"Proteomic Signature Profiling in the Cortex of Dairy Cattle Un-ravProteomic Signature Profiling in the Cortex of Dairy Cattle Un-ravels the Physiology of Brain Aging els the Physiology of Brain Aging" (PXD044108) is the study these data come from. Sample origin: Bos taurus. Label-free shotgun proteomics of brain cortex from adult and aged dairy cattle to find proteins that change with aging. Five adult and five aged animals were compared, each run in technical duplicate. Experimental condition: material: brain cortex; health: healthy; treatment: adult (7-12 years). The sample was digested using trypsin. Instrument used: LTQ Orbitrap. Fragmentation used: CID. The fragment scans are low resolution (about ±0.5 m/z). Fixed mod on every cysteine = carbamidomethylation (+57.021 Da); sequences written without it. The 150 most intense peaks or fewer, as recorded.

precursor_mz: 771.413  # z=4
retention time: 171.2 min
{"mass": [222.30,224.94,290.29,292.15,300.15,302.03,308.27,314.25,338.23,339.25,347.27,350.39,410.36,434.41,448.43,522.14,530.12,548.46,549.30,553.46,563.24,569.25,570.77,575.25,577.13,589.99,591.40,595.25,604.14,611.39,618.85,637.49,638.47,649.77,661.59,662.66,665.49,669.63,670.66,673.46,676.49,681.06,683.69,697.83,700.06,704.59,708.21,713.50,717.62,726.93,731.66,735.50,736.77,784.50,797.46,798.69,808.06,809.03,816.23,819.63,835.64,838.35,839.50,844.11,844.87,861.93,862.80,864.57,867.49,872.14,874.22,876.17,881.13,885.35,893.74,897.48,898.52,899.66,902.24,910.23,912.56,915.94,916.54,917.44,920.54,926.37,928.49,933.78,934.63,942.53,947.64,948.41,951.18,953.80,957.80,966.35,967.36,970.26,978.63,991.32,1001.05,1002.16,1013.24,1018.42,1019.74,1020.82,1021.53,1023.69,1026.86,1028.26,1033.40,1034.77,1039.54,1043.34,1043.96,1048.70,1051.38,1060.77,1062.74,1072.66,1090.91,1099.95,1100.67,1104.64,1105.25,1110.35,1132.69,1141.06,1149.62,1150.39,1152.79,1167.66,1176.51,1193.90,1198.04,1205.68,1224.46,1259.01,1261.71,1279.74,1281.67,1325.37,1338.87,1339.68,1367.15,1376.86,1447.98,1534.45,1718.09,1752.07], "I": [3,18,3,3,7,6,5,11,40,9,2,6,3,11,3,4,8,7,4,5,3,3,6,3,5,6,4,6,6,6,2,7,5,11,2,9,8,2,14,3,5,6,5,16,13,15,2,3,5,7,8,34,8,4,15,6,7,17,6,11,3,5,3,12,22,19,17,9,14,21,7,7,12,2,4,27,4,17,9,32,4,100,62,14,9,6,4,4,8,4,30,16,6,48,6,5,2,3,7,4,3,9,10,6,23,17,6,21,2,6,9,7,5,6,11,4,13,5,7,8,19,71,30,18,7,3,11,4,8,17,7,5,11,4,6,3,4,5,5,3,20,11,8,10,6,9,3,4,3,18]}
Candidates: {"SHLPSDFTPAVHASLDKFLANVSTVLTSK": "99%"}
Mods: none
Chemical formula: C139H220N36O43
Intensity explained: 35%
Precursor neutral mass: 3081.623 Da
Peptide ends: one end was not made by the enzyme
Stretches of unproven order: S1-H2, P4-S5, A10-H12, S14-D16, A20-V22, S23-V25, L26-K29
Explained peaks: {"224.94": "y4^2 or b2", "338.23": "b3", "448.43": "y4", "637.49": "b6", "704.59": "y13^2", "735.50": "y7", "784.50": "b7", "861.93": "y16^2", "867.49": "b8-H2O", "885.35": "b8", "897.48": "y17^2", "915.94": "y26^3", "953.80": "y27^3", "1019.74": "y10", "1020.82": "y10 isotope", "1023.69": "b19-H2O^2", "1051.38": "y20^2", "1090.91": "y21-H2O^2", "1099.95": "y21^2", "1132.69": "y11", "1150.39": "y22^2", "1279.74": "y12", "1281.67": "y24^2"}